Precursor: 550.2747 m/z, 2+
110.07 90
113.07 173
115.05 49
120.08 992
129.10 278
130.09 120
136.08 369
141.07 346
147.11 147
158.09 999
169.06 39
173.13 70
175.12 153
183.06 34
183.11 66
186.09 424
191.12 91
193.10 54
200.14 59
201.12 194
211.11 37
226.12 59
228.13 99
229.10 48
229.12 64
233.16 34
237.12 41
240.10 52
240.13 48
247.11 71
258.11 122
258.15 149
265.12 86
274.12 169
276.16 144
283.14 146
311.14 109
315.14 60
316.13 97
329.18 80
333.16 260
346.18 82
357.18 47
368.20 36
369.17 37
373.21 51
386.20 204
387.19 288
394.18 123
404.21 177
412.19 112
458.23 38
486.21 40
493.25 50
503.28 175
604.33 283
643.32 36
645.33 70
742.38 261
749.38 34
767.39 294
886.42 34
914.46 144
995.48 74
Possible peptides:
1. NAFYTVQEK, almost certain, 99%
Formula: C50H74N12O16
Theoretical neutral mass: 1098.5346 Da
Error: +0.2 ppm
Precursor neutral mass: 1098.535 Da
Order not fixed by the main ion series: none
Peaks accounted for: 158.09 a2; 120.08 F immonium; 186.09 b2; 136.08 Y immonium; 767.39 y6; 387.19 y3-NH3; 604.33 y5; 129.10 y1-H2O; 333.16 b3; 386.20 y3-H2O; 201.12 int TV; 404.21 y3; 503.28 y4; 258.15 y2-H2O; 147.11 y1; 283.14 int FY-CO; 276.16 y2; 914.46 y7; 394.18 int FYT-H2O; 258.11 int QE; 130.09 y1-NH3; 412.19 int FYT; 311.14 int FY; 228.13 int VQ; 316.13 b3-NH3; 265.12 int YT; 329.18 int TVQ; 247.11 int YT-H2O; 173.13 int TV-CO; 183.11 int TV-H2O; 315.14 b3-H2O; 200.14 int VQ-CO; 240.10 int QE-H2O; 493.25 y8++; 357.18 int VQE; 237.12 int YT-CO; 169.06 b2-NH3; 458.23 int TVQE; 749.38 y6-H2O

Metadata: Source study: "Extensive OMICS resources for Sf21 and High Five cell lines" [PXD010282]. Species listed for the study: Spodoptera frugiperda and Trichoplusia ni. Conditions of this sample: strain: Sf21; material: cells; extract: tryptic peptides, high pH reversed-phase prefractionated; method: MaxQuant Andromeda peak list, HCD FTMS. Proteins were proteolysed with trypsin. Processing: isotope clusters collapsed and converted to charge 1; other peaks left as measured.